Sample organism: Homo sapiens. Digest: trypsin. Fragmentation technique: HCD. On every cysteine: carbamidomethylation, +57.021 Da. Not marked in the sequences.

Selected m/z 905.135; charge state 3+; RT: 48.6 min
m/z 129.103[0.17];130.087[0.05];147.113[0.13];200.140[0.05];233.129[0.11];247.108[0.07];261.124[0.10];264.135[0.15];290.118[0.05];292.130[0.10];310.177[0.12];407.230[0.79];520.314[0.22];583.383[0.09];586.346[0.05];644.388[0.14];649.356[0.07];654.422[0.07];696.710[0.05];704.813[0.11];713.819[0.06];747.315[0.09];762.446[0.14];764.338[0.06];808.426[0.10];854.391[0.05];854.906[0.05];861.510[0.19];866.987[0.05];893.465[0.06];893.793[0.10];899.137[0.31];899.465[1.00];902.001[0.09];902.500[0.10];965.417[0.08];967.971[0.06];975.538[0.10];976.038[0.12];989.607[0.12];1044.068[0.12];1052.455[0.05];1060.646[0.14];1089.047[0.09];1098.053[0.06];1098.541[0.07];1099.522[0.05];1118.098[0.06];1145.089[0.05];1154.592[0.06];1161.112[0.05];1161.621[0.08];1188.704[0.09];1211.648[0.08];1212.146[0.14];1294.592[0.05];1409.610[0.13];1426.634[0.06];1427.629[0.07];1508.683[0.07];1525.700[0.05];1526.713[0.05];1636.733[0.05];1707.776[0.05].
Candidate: QYTSFHFASLEDVQAKVLEIPYK [99%]
Modifications: none
Theoretical neutral mass: 2712.3799 Da
Explained intensity: 85%
Backbone bonds with an ion: 16 of 22
Organism: Homo sapiens
Precursor neutral mass: 2712.383 Da
Order not fixed by the main ion series: Q1-Y2, S4-F5, A8-D12
Identified fragments:
129.103 → y1-H2O+
130.087 → y1-NH3+
147.113 → y1+
200.140 → AK internal
233.129 → PY-CO internal
261.124 → PY internal
264.135 → a2+
292.130 → b2+
310.177 → y2+
407.230 → y3+
520.314 → y4+
586.346 → y10-NH3++
644.388 → y11++
649.356 → y5+
704.813 → b12-H2O++
713.819 → b12++
747.315 → b6-NH3+
762.446 → y6+
764.338 → b6+
854.391 → b15-NH3++
861.510 → y7+
899.137 → parent-H2O+++
899.465 → parent-NH3+++
902.001 → y16++
902.500 → y16++ isotope
965.417 → b8-NH3+
967.971 → b17-NH3++
975.538 → y17++
976.038 → y17++ isotope
989.607 → y8+
1044.068 → y18++
1052.455 → b9-NH3+
1060.646 → y9+
1145.089 → b20-H2O++
1161.112 → y20++
1161.621 → y20++ isotope
1188.704 → y10+
1211.648 → y21++
1212.146 → y21++ isotope
1409.610 → b12-NH3+
1426.634 → b12+
1427.629 → b12+ isotope
1508.683 → b13-NH3+
1525.700 → b13+
1526.713 → b13+ isotope
1636.733 → b14-NH3+
1707.776 → b15-NH3+